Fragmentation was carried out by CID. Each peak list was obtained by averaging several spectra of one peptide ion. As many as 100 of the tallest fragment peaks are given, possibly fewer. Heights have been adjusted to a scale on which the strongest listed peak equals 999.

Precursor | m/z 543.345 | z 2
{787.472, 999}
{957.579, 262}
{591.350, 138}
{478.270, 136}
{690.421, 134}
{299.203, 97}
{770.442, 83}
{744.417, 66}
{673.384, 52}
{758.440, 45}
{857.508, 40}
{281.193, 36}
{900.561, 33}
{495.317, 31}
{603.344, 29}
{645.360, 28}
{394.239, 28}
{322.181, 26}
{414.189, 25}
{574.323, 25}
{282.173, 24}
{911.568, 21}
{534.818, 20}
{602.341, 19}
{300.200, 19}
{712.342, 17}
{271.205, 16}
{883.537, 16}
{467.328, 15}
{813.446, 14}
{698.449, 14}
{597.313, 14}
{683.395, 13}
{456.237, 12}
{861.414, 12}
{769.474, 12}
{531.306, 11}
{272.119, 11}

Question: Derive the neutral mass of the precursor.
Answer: The value is 1084.675 Da, the product of (m/z − 1.00728) and 2.

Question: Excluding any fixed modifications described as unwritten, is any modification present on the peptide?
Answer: None.

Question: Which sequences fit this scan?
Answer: KGLPVLGVFR - 99%

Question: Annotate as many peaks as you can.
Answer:
  271.205 a3+
  281.193 b3-H2O+
  282.173 b3-NH3+
  299.203 b3+
  322.181 y2+
  394.239 y7++
  467.328 a5+
  478.270 y4+
  495.317 b5+
  534.818 prec-NH3++
  574.323 y5-NH3+
  591.350 y5+
  673.384 y6-NH3+
  690.421 y6+
  770.442 y7-NH3+
  787.472 y7+
  883.537 y8-NH3+
  900.561 y8+
  911.568 b9+
  957.579 y9+

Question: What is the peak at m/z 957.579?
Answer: The ion observed at m/z 957.579 is y9+. It represents the last 9 residues (GLPVLGVFR), charge 1+.

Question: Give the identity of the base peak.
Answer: m/z 787.472 is y7+: the last 7 residues (PVLGVFR), charge 1+.

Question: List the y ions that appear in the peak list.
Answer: y2, y4, y5, y6, y7, y8 and y9.